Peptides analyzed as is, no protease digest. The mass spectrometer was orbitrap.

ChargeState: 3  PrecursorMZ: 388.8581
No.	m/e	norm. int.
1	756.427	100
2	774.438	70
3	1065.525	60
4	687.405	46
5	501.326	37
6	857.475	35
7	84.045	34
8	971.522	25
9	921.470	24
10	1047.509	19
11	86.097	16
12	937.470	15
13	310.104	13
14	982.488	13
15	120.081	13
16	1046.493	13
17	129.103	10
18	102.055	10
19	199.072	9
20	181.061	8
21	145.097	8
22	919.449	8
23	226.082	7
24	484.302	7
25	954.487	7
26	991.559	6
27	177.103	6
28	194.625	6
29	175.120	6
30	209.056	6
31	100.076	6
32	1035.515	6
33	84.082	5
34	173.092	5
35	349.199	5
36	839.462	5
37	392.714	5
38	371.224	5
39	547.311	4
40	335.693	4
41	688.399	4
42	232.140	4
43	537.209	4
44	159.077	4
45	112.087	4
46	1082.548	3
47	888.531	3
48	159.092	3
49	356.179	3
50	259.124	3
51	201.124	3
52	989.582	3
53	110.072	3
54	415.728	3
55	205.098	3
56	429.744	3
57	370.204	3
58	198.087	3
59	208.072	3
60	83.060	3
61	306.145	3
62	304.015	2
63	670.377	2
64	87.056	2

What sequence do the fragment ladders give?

Precursor at m/z 388.8581 and 3+, hence neutral mass 1163.552 Da.

y ions: C-terminus first, starting mass water plus a proton (19.018):
y1 175.120: +156.102 = R
y2 232.140: +57.020 = G
y4 501.326: +269.186 = a gap that could be L/I + R
y5 687.405: +186.079 = W
y6 774.438: +87.033 = S
y7 921.470: +147.032 = M(+15.99)
y8 1035.515: +114.045 = N
Step from the final y ion to the whole peptide (MH+): 129.04 = E

That gives ENM(ox)SW<gap 269.186>GR; these steps do not settle the rest.

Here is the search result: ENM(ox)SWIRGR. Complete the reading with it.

269.186: IR, 269.185 by calculation
Total: 1163.551 Da calculated, 1163.552 Da from the precursor.

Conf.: secure, 99%
Peak identities:
| m/z | ion |
|---|---|
| 175.120 | y1 |
| 232.140 | y2 |
| 194.625 | y3++ |
| 501.326 | y4 |
| 687.405 | y5 |
| 774.438 | y6 |
| 921.470 | y7 |
| 1035.515 | y8 |
| 484.302 | y4-NH3 |
| 670.377 | y5-NH3 |
| 335.693 | y5-NH3++ |
| 756.427 | y6-H2O |
| 857.475 | y7-CH4SO |
| 971.522 | y8-CH4SO |
| 226.082 | b2-H2O |
| 102.055 | a1 |
| 84.045 | Imm-E-H2O |
| 86.097 | Imm-L/I |
| 87.056 | Imm-N |
| 112.087 | Imm-R-NH3 |
| 159.092 | Imm-W |